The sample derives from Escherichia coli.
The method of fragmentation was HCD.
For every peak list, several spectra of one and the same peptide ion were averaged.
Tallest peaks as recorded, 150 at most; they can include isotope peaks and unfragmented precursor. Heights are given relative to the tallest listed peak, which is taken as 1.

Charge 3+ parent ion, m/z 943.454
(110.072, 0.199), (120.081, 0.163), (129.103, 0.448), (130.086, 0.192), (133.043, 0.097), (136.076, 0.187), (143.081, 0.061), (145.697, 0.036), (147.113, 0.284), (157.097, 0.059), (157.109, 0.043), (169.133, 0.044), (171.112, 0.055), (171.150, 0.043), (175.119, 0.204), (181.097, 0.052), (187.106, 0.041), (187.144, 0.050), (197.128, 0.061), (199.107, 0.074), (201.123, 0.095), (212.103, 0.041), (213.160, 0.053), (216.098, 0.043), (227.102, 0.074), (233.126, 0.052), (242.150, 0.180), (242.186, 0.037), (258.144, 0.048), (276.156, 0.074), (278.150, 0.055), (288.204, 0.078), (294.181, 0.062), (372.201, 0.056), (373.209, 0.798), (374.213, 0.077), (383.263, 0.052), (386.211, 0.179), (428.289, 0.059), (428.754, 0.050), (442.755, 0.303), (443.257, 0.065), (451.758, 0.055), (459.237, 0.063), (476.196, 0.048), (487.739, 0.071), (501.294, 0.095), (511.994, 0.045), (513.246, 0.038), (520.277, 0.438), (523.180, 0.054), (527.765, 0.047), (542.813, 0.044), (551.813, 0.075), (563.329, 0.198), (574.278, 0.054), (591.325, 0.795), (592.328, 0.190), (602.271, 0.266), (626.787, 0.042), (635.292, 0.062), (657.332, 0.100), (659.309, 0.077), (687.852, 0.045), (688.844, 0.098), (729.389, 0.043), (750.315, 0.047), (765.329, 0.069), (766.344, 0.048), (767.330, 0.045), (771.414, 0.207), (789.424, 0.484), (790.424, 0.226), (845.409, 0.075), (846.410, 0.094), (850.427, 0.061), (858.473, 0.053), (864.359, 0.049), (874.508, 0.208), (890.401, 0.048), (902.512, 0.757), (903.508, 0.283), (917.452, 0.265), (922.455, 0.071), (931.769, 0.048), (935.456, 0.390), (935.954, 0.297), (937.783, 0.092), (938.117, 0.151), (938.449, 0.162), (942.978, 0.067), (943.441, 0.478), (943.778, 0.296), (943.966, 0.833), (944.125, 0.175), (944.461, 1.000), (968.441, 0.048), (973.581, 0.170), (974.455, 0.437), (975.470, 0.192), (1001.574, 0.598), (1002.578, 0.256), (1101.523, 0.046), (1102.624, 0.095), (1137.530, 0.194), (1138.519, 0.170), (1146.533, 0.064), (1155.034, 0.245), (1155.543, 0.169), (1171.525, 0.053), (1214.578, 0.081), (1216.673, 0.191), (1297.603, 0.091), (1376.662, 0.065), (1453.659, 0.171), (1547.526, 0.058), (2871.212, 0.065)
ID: RTYGLPTIVTNC[Carbamidomethyl]SNNYGPYHFPEK
How sure: secure, 99%
Modified residues: carbamidomethylation on C12
Formula: C127H186N34O38S
Monoisotopic mass: 2827.3388 Da
Matched intensity: 67%
Bonds covered: 15 of 23
Order taken from the database: R1-L5, P6-T7, S13-N15, P18-Y19
Peak labels: 147.113 [y1 +K]; 276.156 [y2 +E]; 373.209 [y3 +P]; 187.106 [y3²⁺]; 520.277 [y4 +F]; 657.332 [y5 +H]; 917.452 [y7 +PY]; 459.237 [y7²⁺]; 974.455 [y8 +G]; 487.739 [y8²⁺]; 1137.530 [y9 +Y]; 591.325 [b5]; 789.424 [b7 +PT]; 902.512 [b8 +I]; 451.758 [b8²⁺]; 1001.574 [b9 +V]; 501.294 [b9²⁺]; 1102.624 [b10 +T]; 551.813 [b10²⁺]; 1216.673 [b11 +N]; 688.844 [b12²⁺ +C[Carbamidomethyl]]; 846.410 [b15²⁺ +SNN]; 1155.034 [b20²⁺]; 129.103 [y1-H2O]; 130.086 [y1-NH3]; 258.144 [y2-H2O]; 771.414 [b7-H2O]; 386.211 [b7-H2O²⁺]; 442.755 [b8-H2O²⁺]; 542.813 [b10-H2O²⁺]; 1146.533 [b20-NH3²⁺]; 563.329 [a5]; 874.508 [a8]; 973.581 [a9]; 937.783 [p-NH3³⁺]; 943.441 [p³⁺]; 171.112 [internal GL]; 181.097 [internal PT-H2O]; 199.107 [internal PT]; 201.123 [internal VT]; 213.160 [internal IV]; 216.098 [internal TN]; 227.102 [internal PE]; 110.072 [Imm-H]; 120.081 [Imm-F]; 133.043 [Imm-C(cam)]; 136.076 [Imm-Y]; 374.213 [y3 isotope]; 443.257 [b8-H2O²⁺ isotope]; 592.328 [b5 isotope]; 790.424 [b7 isotope]; 903.508 [b8 isotope]; 938.117 [p-NH3³⁺ isotope]; 938.449 [p-NH3³⁺ 2nd isotope]; 943.778 [p³⁺ isotope]; 944.125 [p³⁺ 2nd isotope]; 975.470 [y8 isotope]; 1002.578 [b9 isotope]; 1138.519 [y9 isotope]; 1155.543 [b20²⁺ isotope]